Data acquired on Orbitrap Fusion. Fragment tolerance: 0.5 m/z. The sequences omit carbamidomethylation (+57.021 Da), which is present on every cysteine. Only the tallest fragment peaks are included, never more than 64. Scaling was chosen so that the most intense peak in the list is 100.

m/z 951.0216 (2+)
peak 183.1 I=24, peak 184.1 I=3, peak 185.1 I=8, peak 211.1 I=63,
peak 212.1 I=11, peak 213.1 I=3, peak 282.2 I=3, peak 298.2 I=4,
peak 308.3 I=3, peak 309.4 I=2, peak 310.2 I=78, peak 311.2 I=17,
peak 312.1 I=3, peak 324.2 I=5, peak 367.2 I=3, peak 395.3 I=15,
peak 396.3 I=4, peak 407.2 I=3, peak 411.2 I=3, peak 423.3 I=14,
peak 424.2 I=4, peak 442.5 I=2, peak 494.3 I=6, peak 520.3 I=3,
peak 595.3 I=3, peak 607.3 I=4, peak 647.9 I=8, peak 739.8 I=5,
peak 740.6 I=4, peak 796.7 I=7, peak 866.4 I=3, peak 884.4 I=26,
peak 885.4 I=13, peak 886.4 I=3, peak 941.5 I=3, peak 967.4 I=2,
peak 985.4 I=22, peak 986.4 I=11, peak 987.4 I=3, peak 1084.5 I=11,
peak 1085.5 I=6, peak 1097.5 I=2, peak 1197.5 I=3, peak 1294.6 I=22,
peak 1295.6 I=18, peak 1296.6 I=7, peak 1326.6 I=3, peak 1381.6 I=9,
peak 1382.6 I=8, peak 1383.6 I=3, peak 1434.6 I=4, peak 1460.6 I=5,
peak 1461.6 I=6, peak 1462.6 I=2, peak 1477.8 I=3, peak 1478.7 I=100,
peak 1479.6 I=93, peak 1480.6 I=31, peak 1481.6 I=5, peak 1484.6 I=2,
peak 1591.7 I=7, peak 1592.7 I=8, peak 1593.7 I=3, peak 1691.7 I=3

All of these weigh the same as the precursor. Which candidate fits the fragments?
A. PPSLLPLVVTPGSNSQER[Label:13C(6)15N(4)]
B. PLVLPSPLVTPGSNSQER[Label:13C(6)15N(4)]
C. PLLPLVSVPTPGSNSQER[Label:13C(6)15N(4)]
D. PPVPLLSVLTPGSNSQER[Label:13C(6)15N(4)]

Answer: B (PLVLPSPLVTPGSNSQER[Label:13C(6)15N(4)]). Matched b and y ions stand at 8 for A, 18 for B, 8 for C and 5 for D.

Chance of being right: 0.99
Fragment ions: 183.1 -> a2, 185.1 -> y1, 211.1 -> b2, 282.2 -> a3, 310.2 -> b3, 395.3 -> a4, 423.3 -> b4, 520.3 -> b5, 607.3 -> b6, 647.9 -> y12²⁺, 739.8 -> y14²⁺, 866.4 -> y8-H2O, 884.4 -> y8, 885.4 -> y8+i, 967.4 -> y9-H2O, 985.4 -> y9, 986.4 -> y9+i, 1084.5 -> y10, 1085.5 -> y10+i, 1197.5 -> y11, 1294.6 -> y12, 1295.6 -> y12+i, 1381.6 -> y13, 1382.6 -> y13+i, 1460.6 -> y14-H2O, 1461.6 -> y14-NH3, 1462.6 -> y14-NH3+i, 1478.7 -> y14, 1479.6 -> y14+i, 1591.7 -> y15, 1592.7 -> y15+i